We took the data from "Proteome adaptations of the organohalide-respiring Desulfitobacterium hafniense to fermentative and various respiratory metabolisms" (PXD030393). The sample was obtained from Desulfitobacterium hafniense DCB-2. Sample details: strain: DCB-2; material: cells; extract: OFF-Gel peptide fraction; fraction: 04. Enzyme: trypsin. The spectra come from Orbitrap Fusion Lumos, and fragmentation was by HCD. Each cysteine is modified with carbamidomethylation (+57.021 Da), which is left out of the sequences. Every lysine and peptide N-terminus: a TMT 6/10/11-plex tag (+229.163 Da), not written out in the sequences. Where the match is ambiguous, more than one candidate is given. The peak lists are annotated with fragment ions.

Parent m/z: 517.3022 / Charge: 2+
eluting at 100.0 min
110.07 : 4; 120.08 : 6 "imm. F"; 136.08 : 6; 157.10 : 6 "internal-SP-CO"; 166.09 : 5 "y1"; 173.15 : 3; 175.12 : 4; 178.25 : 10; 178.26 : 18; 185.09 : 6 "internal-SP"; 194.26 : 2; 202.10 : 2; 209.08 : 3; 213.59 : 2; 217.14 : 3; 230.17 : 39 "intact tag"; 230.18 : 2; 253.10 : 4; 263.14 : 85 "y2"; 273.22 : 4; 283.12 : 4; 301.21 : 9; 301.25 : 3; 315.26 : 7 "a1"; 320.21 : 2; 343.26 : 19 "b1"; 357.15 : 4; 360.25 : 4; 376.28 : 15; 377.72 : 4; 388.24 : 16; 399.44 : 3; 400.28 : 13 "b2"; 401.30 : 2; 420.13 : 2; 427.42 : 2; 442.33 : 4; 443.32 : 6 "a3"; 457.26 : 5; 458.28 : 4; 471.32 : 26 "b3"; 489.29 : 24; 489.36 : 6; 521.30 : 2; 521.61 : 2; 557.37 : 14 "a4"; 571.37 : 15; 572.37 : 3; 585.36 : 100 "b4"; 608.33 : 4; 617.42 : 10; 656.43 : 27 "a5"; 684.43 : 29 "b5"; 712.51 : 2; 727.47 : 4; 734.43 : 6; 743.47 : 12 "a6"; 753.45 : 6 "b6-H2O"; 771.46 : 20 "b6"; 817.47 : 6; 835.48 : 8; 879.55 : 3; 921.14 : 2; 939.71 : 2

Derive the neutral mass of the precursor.
1032.590 Da [(m/z − 1.00728) × 2].

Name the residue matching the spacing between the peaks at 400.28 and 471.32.
The gap comes to 71.04. The residue that fits is alanine (A), residue mass 71.04.

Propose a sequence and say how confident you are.
LGANVSPF [99%]

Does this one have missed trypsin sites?
The peptide contains none.

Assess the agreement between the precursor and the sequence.
The calculated value is m/z 517.2976, and the resulting error is +8.9 ppm.

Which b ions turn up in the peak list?
b1, b2, b3, b4, b5 and b6.